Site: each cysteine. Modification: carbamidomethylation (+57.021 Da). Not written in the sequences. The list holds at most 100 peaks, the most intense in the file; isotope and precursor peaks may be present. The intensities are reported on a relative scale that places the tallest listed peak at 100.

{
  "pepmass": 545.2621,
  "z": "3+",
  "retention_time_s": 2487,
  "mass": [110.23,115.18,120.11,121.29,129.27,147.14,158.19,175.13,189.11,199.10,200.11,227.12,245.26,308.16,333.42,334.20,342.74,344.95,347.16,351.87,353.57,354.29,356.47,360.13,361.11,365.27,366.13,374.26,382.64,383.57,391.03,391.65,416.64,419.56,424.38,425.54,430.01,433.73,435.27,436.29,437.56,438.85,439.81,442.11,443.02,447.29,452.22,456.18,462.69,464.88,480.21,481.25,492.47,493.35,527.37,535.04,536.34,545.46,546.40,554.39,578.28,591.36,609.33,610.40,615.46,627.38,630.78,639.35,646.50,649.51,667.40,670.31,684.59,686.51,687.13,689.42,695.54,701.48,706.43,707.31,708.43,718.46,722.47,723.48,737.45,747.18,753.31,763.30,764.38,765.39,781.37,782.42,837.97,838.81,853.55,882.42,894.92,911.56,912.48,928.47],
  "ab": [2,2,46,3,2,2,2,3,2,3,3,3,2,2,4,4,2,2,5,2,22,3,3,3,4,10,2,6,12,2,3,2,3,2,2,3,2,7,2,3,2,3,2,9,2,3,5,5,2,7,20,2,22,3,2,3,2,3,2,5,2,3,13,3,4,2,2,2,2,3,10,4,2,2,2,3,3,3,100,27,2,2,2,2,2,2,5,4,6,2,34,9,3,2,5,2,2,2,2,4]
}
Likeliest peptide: NLHSTNNFPEFTGR (confidence 99%)
Molecular formula: C71H104N22O23
Calculated mass: 1632.7645 Da
Share of listed intensity explained: 59%
Measured neutral mass: 1632.764 Da
Fragment ions: 120.11 imm(F), 175.13 y1, 353.57 y6^2, 365.27 b3, 366.13 b3 M+1, 382.64 b7-H2O^2 or b7-NH3^2, 452.22 b4, 464.88 b8^2, 480.21 y4, 481.25 y4 M+1, 591.36 y5-H2O, 609.33 y5, 610.40 y5 M+1, 667.40 b6, 706.43 y6, 707.31 y6 M+1, 781.37 b7, 782.42 b7 M+1, 853.55 y7, 928.47 b8

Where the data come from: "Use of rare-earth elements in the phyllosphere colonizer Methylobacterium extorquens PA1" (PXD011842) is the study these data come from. The sample analysed here came from Methylorubrum extorquens PA1. Experimental condition: strain: PA1; material: bacterial cells. Proteins were proteolysed with trypsin. Data were collected with HCD fragmentation on Orbitrap Fusion. Expect fragment mass errors of up to 0.5 m/z.